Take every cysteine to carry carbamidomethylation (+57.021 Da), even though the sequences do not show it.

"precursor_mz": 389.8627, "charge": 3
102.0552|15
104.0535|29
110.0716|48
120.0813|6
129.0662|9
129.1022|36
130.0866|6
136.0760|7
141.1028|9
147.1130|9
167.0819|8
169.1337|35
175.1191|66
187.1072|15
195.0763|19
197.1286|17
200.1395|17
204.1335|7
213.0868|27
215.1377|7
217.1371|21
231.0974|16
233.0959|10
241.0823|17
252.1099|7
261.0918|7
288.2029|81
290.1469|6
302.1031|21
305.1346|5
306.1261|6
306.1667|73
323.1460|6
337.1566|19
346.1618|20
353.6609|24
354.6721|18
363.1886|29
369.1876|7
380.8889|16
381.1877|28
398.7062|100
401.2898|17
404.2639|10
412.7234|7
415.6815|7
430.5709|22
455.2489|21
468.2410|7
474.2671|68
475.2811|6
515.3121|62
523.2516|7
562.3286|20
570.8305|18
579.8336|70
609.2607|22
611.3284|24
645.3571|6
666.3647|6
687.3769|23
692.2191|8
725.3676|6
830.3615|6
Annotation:
* 175.1191 = y1 +R
* 474.2671 = y4 +GLE
* 611.3284 = y5 +H
* 306.1667 = y5++
* 725.3676 = y6 +N
* 363.1886 = y6++
* 398.7062 = y7++ +A
* 455.2489 = y8++ +I
* 354.6721 = y6-NH3++
* 241.0823 = b2-H2O
* 102.0552 = a1
* 231.0974 = a2
* 323.1460 = internal ANH
* 110.0716 = imm(H)
Proposed peptide: EEIANHGLER - near certain
Mods: none
Formula: C48H78N16O18
Calculated monoisotopic mass: 1166.5680 Da
Precursor error: -1.5 ppm
Intensity explained: 37%
Bonds covered: 6 of 9
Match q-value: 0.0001
Protein's organism: Liquorilactobacillus hordei
Observed mass: 1166.566 Da
Residues the ladder does not order: G7-E9

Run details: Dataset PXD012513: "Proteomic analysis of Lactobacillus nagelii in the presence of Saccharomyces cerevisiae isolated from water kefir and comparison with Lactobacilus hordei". Conditions of this sample: organism: Liquorilactobacillus hordei; strain: TMW 1.1822; material: whole culture cells; treatment: none (single culture); time: 10 hour; medium: water kefir medium. The peptides result from digestion with trypsin. MS/MS on Q Exactive HF, fragmentation by HCD.